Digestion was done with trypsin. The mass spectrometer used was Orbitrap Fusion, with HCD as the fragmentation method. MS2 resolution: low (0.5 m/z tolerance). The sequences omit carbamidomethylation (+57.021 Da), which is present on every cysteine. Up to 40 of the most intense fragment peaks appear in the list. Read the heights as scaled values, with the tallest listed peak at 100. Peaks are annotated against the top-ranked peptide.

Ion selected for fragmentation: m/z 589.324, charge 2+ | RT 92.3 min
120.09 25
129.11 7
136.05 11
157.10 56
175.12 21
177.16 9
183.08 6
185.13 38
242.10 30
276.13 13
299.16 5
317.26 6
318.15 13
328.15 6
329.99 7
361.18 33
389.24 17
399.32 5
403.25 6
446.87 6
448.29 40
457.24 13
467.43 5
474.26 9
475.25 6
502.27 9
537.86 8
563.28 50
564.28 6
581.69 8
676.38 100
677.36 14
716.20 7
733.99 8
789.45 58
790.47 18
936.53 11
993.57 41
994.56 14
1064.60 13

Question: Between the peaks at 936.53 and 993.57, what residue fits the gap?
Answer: A gap of 57.04 fits glycine (G), residue mass 57.02.

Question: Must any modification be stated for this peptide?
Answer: No modifications to list.

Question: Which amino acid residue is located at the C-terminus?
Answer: R, that is, arginine.

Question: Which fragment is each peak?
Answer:
* 120.09 = imm. F
* 157.10 = a_2+ or y_1-H2O+
* 175.12 = y_1+
* 185.13 = b_2+
* 242.10 = b_3+
* 299.16 = y_3-H2O+
* 317.26 = y_3+
* 361.18 = a_4+
* 389.24 = b_4+
* 448.29 = y_4+
* 502.27 = b_5+
* 563.28 = y_5+
* 564.28 = y_5+ iso1
* 676.38 = y_6+
* 677.36 = y_6+ iso1
* 789.45 = y_7+
* 790.47 = y_7+ iso1
* 936.53 = y_8+
* 993.57 = y_9+
* 994.56 = y_9+ iso1
* 1064.60 = y_10+

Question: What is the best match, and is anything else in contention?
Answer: LAGFLLDMAAR
P(correct): 0.99

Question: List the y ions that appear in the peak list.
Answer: y1, y3, y4, y5, y6, y7, y8, y9 and y10.

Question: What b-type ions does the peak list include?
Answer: b2, b3, b4 and b5.